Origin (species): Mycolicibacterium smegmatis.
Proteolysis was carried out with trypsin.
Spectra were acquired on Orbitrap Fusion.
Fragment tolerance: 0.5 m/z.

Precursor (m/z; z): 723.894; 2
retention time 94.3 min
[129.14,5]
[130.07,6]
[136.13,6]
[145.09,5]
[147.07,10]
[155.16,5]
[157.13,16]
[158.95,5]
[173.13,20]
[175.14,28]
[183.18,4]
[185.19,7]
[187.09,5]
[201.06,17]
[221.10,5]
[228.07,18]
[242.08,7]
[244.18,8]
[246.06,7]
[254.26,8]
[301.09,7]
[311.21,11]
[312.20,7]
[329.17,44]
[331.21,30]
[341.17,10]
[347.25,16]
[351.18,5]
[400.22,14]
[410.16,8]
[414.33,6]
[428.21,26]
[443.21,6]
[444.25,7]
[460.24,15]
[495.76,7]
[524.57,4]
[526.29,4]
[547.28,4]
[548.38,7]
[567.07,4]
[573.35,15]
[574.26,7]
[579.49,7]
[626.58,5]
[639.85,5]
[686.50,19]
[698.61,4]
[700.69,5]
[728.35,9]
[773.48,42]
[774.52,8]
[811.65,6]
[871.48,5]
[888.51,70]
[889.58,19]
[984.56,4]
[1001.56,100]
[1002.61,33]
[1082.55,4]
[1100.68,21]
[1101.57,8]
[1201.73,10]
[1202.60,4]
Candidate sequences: {"SSATVLDSIIEGVR": "almost certain, 99%"}
Calculated monoisotopic mass: 1445.7726 Da
Share of listed intensity explained: 69%
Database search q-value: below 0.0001
Organism: Mycolicibacterium smegmatis
Observed mass: 1445.773 Da
Assigned peaks: 147.07: a2+, 157.13: b2-H2O+ or y1-H2O+, 175.14: b2+ or y1+, 228.07: b3-H2O+, 246.06: b3+, 329.17: b4-H2O+, 331.21: y3+, 347.25: b4+, 428.21: b5-H2O+, 443.21: y4-NH3+, 460.24: y4+, 573.35: y5+, 574.26: y5+ isotope, 686.50: y6+, 773.48: y7+, 774.52: y7+ isotope, 871.48: y8-NH3+, 888.51: y8+, 889.58: y8+ isotope, 984.56: y9-NH3+, 1001.56: y9+, 1002.61: y9+ isotope, 1082.55: y10-H2O+, 1100.68: y10+, 1101.57: y10+ isotope, 1201.73: y11+, 1202.60: y11+ isotope